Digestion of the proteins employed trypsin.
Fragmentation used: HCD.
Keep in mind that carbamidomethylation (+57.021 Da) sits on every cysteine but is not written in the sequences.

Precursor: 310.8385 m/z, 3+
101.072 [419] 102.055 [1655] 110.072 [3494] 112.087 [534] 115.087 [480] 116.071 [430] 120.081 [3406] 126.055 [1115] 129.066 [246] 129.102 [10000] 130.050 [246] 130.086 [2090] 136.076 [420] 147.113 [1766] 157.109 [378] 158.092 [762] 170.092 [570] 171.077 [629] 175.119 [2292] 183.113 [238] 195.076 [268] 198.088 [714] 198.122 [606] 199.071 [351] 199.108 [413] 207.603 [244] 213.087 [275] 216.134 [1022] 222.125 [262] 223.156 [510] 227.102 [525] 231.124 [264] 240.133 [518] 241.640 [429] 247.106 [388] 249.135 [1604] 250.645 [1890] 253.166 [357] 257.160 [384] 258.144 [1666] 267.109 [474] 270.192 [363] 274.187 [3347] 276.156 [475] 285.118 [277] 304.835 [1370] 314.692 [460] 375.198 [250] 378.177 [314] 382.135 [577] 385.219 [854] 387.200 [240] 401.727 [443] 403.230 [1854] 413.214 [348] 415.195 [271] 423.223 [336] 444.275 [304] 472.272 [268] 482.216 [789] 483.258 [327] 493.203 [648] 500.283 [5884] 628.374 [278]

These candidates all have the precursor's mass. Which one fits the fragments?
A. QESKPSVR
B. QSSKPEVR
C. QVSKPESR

Answer: B

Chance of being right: 0.99
Annotation:
m/z 500.283: y4
m/z 274.187: y2
m/z 175.119: y1
m/z 250.645: y4^2
m/z 403.230: y3
m/z 102.055: imm E
m/z 304.835: parent-H2O^3
m/z 385.219: y3-H2O
m/z 158.092: y1-NH3
m/z 198.088: b2-H2O
m/z 112.087: imm R-NH3
m/z 314.692: y5^2
m/z 401.727: y7^2
m/z 241.640: y4-H2O^2
m/z 101.072: a1
m/z 257.160: y2-NH3
m/z 157.109: y1-H2O
m/z 199.071: b2-NH3
m/z 413.214: b4-H2O
m/z 483.258: y4-NH3
m/z 628.374: y5
m/z 285.118: b3-H2O
m/z 207.603: b4-NH3^2